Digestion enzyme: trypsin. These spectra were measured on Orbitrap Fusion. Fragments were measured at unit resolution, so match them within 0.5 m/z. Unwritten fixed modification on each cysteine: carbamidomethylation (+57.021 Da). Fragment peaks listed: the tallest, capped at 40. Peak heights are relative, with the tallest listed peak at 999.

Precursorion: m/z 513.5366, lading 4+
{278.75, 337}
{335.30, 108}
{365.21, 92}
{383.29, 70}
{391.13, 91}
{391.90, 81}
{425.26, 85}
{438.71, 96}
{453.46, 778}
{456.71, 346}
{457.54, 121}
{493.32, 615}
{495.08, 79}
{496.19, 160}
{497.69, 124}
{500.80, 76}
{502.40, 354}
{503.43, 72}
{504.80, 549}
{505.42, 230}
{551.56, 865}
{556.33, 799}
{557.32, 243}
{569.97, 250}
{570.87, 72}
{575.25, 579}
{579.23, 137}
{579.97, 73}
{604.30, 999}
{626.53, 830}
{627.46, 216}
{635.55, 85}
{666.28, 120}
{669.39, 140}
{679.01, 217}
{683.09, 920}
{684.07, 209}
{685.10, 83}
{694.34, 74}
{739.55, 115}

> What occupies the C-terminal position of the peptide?
R, that is, arginine.

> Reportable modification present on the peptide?
Yes. Modification(s): oxidation on M5.

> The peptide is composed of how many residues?
It has 17 residues.

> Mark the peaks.
y4 = 556.33, y4^2 = 278.75, y5 +L = 669.39, y5^2 = 335.30, y8^2 +VLI = 497.69, y11^3 +PIY = 456.71, y12^3 +H = 502.40, y13^3 +M[Oxidation] = 551.56, y14^3 +A = 575.25, y15^3 +S = 604.30, b7^2 = 391.13, b11^2 = 635.55, b4-NH3 = 383.29, b6-H2O = 666.28, b8-H2O^2 = 438.71, b10-H2O^2 = 569.97, b13-H2O^2 = 739.55, y9^2 or b10^2 = 579.23, b16^3 or b11-H2O^2 = 626.53, y4 isotope = 557.32

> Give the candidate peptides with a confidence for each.
QLSAM[Oxidation]HPIYVLILPHFR
Reliability: 99%

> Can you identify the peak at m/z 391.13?
The peak at m/z 391.13 is assigned to b7^2, which represents the first 7 residues (QLSAMHP), charge 2+.

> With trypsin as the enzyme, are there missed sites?
Count: 0.